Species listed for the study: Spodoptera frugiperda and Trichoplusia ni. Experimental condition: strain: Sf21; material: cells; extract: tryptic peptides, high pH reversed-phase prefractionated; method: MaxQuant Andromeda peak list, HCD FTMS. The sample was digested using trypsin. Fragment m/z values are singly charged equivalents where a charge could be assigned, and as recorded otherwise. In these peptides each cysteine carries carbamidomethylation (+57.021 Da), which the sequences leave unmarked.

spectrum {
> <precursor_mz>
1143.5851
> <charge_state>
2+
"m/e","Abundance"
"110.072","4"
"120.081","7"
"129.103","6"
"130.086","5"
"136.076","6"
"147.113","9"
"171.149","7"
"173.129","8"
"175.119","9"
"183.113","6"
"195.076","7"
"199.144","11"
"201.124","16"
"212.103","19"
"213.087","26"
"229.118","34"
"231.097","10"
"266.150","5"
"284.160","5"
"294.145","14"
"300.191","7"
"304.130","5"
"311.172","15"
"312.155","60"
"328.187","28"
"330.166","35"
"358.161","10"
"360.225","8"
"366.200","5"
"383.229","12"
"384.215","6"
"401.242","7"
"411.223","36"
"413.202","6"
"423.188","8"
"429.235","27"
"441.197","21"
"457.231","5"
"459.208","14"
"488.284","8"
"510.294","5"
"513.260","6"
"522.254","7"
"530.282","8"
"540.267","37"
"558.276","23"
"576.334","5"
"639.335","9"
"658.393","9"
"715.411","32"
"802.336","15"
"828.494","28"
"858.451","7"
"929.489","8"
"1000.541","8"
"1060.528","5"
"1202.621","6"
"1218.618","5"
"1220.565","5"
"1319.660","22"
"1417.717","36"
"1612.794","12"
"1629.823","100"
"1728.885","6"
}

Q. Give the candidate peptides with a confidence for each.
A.
* ETVVEVPNVTW[+31.9898]GDIGGLQNVK (90%)

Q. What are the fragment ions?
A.
147.113 y1
360.225 y3
488.284 y4
658.393 y6
715.411 y7
828.494 y8
1000.541 y10
1218.618 y11
1319.660 y12
1629.823 y15
1728.885 y16
231.097 b2
330.166 b3
429.235 b4
558.276 b5
129.103 y1-H2O
130.086 y1-NH3
1612.794 y15-NH3
213.087 b2-H2O
312.155 b3-H2O
411.223 b4-H2O
540.267 b5-H2O
639.335 b6-H2O
401.242 a4
530.282 a5
171.149 VV-CO internal
173.129 TV-CO internal
183.113 TV-H2O internal
199.144 VV internal
201.124 TV internal
212.103 PN internal
229.118 VE internal
300.191 TVV internal
311.172 VPN internal
328.187 VVE internal